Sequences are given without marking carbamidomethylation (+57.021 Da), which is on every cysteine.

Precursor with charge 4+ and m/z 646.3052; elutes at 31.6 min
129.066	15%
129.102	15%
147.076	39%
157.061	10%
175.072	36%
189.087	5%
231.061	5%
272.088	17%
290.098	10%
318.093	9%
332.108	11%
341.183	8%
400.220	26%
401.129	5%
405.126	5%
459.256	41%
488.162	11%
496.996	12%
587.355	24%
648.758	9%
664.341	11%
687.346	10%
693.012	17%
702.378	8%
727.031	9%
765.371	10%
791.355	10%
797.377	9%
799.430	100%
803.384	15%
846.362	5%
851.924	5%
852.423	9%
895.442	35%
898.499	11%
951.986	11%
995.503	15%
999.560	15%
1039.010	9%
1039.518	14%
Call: SSDDTSSLSSNHDHLTVPDKPAGSK (99%)
PTMs: none | Elemental formula: C105H168N32O44 | Intensity explained: 86% | Observed mass: 2581.192 Da | Residues whose order the peaks leave open: S10-L15, P21-K25
Ion assignments:
129.066	15% [internal AG]
129.102	15% [y(1)-H2O+]
147.076	39% [a(2)+]
157.061	10% [b(2)-H2O+]
175.072	36% [b(2)+]
189.087	5% [internal TS]
231.061	5% [internal DD]
272.088	17% [b(3)-H2O+]
290.098	10% [b(3)+]
318.093	9% [internal SDD]
332.108	11% [internal DDT]
341.183	8% [internal PDK]
400.220	26% [y(8)++]
401.129	5% [n/a]
405.126	5% [b(4)+]
459.256	41% [y(5)+]
488.162	11% [b(5)-H2O+]
496.996	12% [n/a]
587.355	24% [y(6)+]
648.758	9% [n/a]
664.341	11% [n/a]
687.346	10% [n/a]
693.012	17% [y(20)+++]
702.378	8% [y(7)+]
727.031	9% [n/a]
765.371	10% [n/a]
791.355	10% [n/a]
797.377	9% [n/a]
799.430	100% [y(8)+]
803.384	15% [y(23)+++]
846.362	5% [n/a]
851.924	5% [y(16)++]
852.423	9% [y(16)++ isotope]
895.442	35% [y(17)++]
898.499	11% [y(9)+]
951.986	11% [y(18)++]
995.503	15% [y(19)++]
999.560	15% [y(10)+]
1039.010	9% [y(20)++]
1039.518	14% [y(20)++ isotope]

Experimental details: The sample analysed here came from Homo sapiens. Fragmentation = HCD.